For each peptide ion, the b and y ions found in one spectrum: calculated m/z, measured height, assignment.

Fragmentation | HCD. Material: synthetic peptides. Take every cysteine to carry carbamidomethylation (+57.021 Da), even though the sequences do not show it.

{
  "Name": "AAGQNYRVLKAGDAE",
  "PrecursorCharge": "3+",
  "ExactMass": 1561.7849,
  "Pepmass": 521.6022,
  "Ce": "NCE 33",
  "msms": {"143.081": [0.19, "b2"], "148.060": [0.08, "y1"], "200.103": [0.02, "b3"], "219.098": [0.04, "y2"], "391.146": [0.01, "y4"], "462.183": [0.04, "y5"], "479.769": [0.01, "y9++"], "551.312": [0.03, "b10++"], "561.301": [0.03, "y10++"], "590.278": [0.05, "y6"], "618.323": [0.11, "y11++"], "672.855": [0.02, "b13++"], "682.352": [0.08, "y12++"], "703.362": [0.03, "y7"], "710.863": [1.00, "y13++"], "746.381": [0.35, "y14++"], "802.430": [0.01, "y8"]}
}

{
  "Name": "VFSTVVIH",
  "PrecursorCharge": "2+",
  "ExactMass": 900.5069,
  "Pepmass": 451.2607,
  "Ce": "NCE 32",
  "msms": {"156.077": [1.00, "y1"], "247.144": [0.38, "b2"], "269.161": [0.79, "y2"], "334.176": [0.03, "b3"], "368.229": [0.30, "y3"], "435.224": [0.04, "b4"], "467.298": [0.17, "y4"], "534.292": [0.09, "b5"], "568.345": [0.18, "y5"], "655.377": [0.82, "y6"], "802.446": [0.17, "y7"]}
}

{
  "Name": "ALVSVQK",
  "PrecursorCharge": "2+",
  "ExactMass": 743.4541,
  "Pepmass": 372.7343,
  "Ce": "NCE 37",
  "msms": {"147.113": [0.44, "y1"], "185.128": [0.98, "b2"], "275.171": [0.89, "y2"], "374.240": [0.42, "y3"], "461.272": [1.00, "y4"], "560.340": [0.67, "y5"]}
}